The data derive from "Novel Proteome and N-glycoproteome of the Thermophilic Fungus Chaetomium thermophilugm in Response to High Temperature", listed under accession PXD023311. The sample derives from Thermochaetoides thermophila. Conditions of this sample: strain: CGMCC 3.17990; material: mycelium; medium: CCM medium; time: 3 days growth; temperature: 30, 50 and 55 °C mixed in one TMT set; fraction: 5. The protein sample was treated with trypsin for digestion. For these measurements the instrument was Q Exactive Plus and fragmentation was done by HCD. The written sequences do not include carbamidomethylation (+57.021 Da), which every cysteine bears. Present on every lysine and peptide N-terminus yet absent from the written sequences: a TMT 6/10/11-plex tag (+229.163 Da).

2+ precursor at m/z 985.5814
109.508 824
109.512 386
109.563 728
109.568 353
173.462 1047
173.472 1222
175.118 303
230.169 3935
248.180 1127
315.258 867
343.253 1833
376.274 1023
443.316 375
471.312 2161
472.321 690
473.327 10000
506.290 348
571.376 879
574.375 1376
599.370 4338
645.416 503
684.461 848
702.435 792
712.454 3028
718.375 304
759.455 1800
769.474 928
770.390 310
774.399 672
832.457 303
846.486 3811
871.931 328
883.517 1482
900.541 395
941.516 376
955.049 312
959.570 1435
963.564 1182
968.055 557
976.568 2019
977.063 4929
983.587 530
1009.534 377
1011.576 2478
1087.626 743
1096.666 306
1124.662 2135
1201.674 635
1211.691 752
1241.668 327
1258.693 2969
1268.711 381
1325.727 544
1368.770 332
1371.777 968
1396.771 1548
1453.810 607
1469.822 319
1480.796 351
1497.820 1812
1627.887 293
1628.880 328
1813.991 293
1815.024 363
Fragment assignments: 376.274: y1, 473.327: y2, 574.375: y3, 645.416: y4, 702.435: y5, 759.455: y6, 846.486: y7, 959.570: y8, 1087.626: y9, 1201.674: y10, 1258.693: y11, 1371.777: y12, 1627.887: y14, 343.253: b1, 471.312: b2, 599.370: b3, 712.454: b4, 769.474: b5, 883.517: b6, 1011.576: b7, 1124.662: b8, 1211.691: b9, 1268.711: b10, 1325.727: b11, 1396.771: b12, 1497.820: b13, 1241.668: y11-NH3, 1480.796: b13-NH3, 315.258: a1, 443.316: a2, 571.376: a3, 684.461: a4, 983.587: a7, 1096.666: a8, 1368.770: a12, 1469.822: a13, 976.568: prec-H2O++, 977.063: prec-NH3++, 230.169: intact tag, 1628.880: y14 iso1
Matches:
1) LQQIGNQISGGATPK - 0.90
Modifications: only the fixed ones
Monoisotopic mass: 1969.1362 Da
Explained intensity: 83%
Protein match: acetyl-CoA C-acyltransferase (CTHT_0042470, G0SAJ1)
Location: 7-21